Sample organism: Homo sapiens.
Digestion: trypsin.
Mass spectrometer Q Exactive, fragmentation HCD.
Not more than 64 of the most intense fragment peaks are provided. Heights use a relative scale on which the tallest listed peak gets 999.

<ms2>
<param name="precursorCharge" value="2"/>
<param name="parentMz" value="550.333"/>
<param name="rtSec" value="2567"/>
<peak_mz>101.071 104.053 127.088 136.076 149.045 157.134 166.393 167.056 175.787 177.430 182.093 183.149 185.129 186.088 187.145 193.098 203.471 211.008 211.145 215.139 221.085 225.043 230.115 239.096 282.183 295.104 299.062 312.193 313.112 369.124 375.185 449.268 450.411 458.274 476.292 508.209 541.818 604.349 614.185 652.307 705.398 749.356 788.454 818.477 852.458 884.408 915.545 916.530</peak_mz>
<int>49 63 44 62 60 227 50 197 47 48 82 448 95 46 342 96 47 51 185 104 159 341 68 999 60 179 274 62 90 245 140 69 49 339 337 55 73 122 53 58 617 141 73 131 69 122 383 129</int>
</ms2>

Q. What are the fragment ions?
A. imm. Q (101.071), a2 (157.134), b2 (185.129), b3 (282.183), int PIT (312.193), y8-H2O²⁺ (449.268), y8²⁺ (458.274), y4 (476.292), parent-NH3²⁺ (541.818), y5 (604.349), y6 (705.398), y7 (818.477), y8 (915.545)

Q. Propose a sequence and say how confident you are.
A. ALPITQPTPR(+6) 99%

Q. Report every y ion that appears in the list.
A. y4, y5, y6, y7 and y8.

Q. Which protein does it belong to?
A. Specifically androgen-regulated gene protein (SARG, Q9BW04), residues 85 to 94.

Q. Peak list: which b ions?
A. b2 and b3.

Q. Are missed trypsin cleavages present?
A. Count: 0.